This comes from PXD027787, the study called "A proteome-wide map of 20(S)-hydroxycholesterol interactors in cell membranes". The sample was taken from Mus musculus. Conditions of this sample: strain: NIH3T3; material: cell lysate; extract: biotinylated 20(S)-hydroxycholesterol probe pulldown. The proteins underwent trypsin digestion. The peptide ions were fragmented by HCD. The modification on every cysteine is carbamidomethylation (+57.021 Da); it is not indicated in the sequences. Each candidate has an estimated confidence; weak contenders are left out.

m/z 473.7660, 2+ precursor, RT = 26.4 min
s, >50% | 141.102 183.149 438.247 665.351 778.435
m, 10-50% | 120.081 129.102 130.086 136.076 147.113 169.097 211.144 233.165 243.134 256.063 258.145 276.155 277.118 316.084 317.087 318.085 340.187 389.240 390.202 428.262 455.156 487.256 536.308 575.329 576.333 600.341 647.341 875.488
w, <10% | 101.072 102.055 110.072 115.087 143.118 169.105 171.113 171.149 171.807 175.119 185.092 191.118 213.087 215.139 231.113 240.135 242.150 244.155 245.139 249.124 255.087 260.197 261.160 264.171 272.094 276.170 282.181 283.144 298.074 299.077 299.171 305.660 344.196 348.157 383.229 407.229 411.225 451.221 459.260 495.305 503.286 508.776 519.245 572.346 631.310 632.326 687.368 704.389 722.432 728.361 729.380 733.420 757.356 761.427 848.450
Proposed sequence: APLEFIEK (0.99)
Elemental formula: C45H71N9O13 | Explained intensity: 73% | Backbone bonds with an ion: 7 of 7 | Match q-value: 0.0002 | Observed mass: 945.517 Da | Residues the ladder does not order: none
Peak assignments: 147.113 y1; 276.155 y2; 389.240 y3; 536.308 y4; 665.351 y5; 778.435 y6; 875.488 y7; 438.247 y7²⁺; 169.097 b2; 282.181 b3; 411.225 b4; 129.102 y1-H2O; 130.086 y1-NH3; 258.145 y2-H2O; 647.341 y5-H2O; 264.171 b3-H2O; 141.102 a2; 383.229 a4; 183.149 int(PL-CO); 211.144 int(PL); 215.139 int(LE-CO); 233.165 int(FI-CO); 243.134 int(LE); 249.124 int(EF-CO); 261.160 int(FI); 277.118 int(EF); 340.187 int(PLE); 390.202 int(LEF); 487.256 int(PLEF); 503.286 int(LEFI); 519.245 int(EFIE); 600.341 int(PLEFI); 729.380 int(PLEFIE); 102.055 immonium E; 120.081 immonium F